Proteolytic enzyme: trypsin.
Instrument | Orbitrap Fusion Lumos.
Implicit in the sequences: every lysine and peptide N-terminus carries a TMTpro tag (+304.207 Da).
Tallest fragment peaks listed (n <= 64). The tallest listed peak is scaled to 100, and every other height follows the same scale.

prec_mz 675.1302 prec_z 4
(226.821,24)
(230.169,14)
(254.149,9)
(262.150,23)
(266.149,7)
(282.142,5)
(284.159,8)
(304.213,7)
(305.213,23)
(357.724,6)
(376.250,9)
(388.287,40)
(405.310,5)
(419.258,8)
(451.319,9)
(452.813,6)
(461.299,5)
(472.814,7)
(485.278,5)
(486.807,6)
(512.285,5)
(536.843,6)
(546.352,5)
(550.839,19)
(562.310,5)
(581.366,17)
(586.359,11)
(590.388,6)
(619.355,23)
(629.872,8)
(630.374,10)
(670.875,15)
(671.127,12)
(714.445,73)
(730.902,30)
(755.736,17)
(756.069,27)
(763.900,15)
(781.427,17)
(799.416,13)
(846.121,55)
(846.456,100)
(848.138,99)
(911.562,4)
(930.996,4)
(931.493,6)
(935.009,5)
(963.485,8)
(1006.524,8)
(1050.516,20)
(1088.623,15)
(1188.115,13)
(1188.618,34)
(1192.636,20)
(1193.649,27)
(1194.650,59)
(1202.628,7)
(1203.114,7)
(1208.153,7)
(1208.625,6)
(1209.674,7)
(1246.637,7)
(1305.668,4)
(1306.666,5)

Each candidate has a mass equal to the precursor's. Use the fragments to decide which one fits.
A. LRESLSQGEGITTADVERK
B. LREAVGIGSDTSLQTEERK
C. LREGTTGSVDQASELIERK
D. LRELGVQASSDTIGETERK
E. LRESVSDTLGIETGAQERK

Choose D, LRELGVQASSDTIGETERK. The matched b and y ions number 2 for A, 4 for B, 3 for C, 14 for D and 3 for E.

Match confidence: confident, 99%
Peak annotations: 304.213 y(2)^2+ | 305.213 intact tag | 419.258 y(4)^2+ | 451.319 y(1) | 486.807 b(6)^2+ | 512.285 y(6)^2+ | 550.839 b(7)^2+ | 586.359 b(8)^2+ | 590.388 y(2)-NH3 | 619.355 y(8)^2+ | 629.872 b(9)^2+ | 630.374 b(9)^2+ iso1 | 670.875 p-NH3^4+ | 671.127 p-NH3^4+ iso1 | 730.902 b(11)^2+ | 763.900 y(11)^2+ | 781.427 b(12)^2+ | 799.416 y(12)^2+ | 930.996 b(15)^2+ | 931.493 b(15)^2+ iso1